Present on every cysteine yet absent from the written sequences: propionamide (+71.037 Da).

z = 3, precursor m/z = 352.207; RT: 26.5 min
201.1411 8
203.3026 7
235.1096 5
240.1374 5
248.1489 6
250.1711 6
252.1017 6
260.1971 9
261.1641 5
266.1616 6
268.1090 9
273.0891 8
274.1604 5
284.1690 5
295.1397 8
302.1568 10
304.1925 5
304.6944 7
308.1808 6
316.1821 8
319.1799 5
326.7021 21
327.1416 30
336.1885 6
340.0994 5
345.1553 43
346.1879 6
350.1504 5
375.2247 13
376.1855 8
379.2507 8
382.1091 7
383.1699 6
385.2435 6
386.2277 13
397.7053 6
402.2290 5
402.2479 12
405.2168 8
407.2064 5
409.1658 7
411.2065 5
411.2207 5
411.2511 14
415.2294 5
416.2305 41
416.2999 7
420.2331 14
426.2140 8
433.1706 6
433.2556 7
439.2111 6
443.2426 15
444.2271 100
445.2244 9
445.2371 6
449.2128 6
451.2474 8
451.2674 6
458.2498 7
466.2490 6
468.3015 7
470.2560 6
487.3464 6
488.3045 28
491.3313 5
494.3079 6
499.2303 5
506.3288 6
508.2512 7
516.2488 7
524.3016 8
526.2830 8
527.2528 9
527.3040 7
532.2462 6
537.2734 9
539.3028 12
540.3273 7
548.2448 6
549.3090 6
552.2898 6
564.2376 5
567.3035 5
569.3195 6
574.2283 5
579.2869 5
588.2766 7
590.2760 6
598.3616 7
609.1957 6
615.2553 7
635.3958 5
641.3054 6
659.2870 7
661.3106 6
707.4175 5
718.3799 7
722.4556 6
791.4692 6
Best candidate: HKPGFLDLK (confidence 90%)
Mods: none
Calculated mass: 1053.5971 Da
Intensity explained: 12%
Cleavages seen: 5 of 8
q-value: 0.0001
Neutral mass: 1053.599 Da
Order not shown by the fragments: H1-K2, P3-G4, L8-K9
Fragment annotation:
488.3045: y(4)
420.2331: b(4)
386.2277: y(7)-H2O 2+
375.2247: y(3)
260.1971: y(2)
266.1616: b(2)
346.1879: b(3)-NH3
248.1489: b(2)-H2O
567.3035: b(5)
402.2290: b(4)-H2O

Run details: The biological source of the sample is Homo sapiens. Sample conditions: material: cerebral cortex; clinical group: Alzheimer disease; extract: sarkosyl-insoluble fraction. The enzyme used for digestion was trypsin. The peptides were measured on timsTOF Pro.